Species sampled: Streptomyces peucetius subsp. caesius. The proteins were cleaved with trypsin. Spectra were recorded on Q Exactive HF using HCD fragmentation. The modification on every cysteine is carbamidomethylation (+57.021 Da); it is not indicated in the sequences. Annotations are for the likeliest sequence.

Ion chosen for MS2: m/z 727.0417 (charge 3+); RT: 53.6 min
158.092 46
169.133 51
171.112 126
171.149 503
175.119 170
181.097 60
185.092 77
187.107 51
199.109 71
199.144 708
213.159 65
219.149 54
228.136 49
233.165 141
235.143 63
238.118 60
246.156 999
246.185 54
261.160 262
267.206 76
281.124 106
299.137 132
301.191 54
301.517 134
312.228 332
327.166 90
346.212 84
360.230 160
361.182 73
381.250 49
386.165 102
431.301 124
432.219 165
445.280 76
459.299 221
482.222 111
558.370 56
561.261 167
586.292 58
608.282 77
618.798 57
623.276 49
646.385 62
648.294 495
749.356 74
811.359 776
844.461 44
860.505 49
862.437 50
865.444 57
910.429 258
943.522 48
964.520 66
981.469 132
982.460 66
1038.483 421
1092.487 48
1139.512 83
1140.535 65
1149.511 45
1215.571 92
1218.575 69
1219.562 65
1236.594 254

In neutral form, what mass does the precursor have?
Evaluating 3 × (m/z − 1.00728) gives 2178.103 Da.

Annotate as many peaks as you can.
175.119,y1 +R
246.156,y2 +A
361.182,y3 +D
181.097,y3^2
432.219,y4 +A
561.261,y5 +E
648.294,y6 +S
811.359,y7 +Y
910.429,y8 +V
981.469,y9 +A
1038.483,y10 +G
1139.512,y11 +T
1236.594,y12 +P
618.798,y12^2
199.144,b2 +VV
312.228,b3 +L
459.299,b4 +F
558.370,b5 +V
943.522,b9
158.092,y1-17
482.222,y9-18^2
1218.575,y12-18
1219.562,y12-17
982.460,y19-17^2
171.149,a2
431.301,a4
171.112,AV internal
185.092,SP internal
187.107,VS internal
199.109,PT internal
213.159,VL internal
228.136,GAV internal
233.165,LF-28 internal
261.160,LF internal
281.124,PSN-18 internal
299.137,PSN internal
327.166,PTGA internal
360.230,VLF internal
386.165,SPSN internal

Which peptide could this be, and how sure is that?
VVLFVSPSNPTGAVYSEADAR (confidence 99%)

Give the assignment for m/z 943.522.
Identity of m/z 943.522: b9 - the first 9 residues (VVLFVSPSN), charge 1+.

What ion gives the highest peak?
The m/z 246.156 peak is y2, meaning the last 2 residues (AR), charge 1+.